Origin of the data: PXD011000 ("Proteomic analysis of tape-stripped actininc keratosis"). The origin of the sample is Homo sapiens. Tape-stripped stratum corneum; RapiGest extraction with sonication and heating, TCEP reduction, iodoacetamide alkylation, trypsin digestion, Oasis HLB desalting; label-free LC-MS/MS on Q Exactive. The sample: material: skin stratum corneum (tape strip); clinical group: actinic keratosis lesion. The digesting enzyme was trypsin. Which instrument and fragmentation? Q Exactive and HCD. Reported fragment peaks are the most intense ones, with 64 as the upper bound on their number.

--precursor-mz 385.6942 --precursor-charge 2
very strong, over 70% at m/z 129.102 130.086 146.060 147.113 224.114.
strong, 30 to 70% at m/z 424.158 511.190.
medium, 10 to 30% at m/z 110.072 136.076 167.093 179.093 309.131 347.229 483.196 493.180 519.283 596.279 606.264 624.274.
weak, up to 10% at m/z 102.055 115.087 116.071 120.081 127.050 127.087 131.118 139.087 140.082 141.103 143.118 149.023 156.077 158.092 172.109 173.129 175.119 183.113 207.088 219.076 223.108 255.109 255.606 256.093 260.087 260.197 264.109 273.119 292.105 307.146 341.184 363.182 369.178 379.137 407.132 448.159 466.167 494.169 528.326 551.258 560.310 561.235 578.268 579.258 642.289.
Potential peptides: no reliable match
Measured neutral mass: 769.374 Da